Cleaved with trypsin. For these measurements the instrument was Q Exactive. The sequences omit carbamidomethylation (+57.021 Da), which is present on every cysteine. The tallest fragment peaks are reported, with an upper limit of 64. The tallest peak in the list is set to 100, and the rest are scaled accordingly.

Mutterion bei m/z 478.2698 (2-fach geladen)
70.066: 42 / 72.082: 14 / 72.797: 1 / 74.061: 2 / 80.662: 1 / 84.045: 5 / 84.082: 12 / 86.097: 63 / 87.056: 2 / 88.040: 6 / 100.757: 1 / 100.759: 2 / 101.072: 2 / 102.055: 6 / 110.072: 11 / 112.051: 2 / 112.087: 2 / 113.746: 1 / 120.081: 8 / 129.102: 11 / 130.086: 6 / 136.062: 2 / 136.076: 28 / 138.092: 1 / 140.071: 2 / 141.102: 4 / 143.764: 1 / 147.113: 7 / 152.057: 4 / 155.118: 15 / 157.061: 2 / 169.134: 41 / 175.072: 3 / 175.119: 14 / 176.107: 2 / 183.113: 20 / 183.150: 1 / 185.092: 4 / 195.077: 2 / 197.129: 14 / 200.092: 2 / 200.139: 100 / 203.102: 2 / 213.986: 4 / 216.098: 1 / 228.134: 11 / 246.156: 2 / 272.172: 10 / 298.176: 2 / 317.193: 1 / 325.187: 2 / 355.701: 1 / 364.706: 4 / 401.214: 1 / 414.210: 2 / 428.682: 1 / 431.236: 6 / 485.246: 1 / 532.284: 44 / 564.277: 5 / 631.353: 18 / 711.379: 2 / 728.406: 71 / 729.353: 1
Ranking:
  NLPVTNAAR | 99%
Modified residues: none
Elemental formula: C40H70N14O13
Precursor error: +0.4 ppm
Explained intensity: 69%
Fragment assignments: [(70.066, "imm. P"), (72.082, "imm. V"), (74.061, "imm. T"), (86.097, "imm. L/I"), (87.056, "a1"), (112.087, "imm. R-NH3"), (169.134, "int. PV-CO"), (175.119, "y1"), (197.129, "int. PV"), (200.139, "a2"), (216.098, "int. TN"), (228.134, "b2"), (246.156, "y2"), (298.176, "int. PVT"), (317.193, "y3"), (325.187, "b3"), (355.701, "y7-H2O 2+"), (364.706, "y7 2+"), (414.210, "y4-NH3"), (431.236, "y4"), (532.284, "y5"), (631.353, "y6"), (711.379, "y7-NH3"), (728.406, "y7")]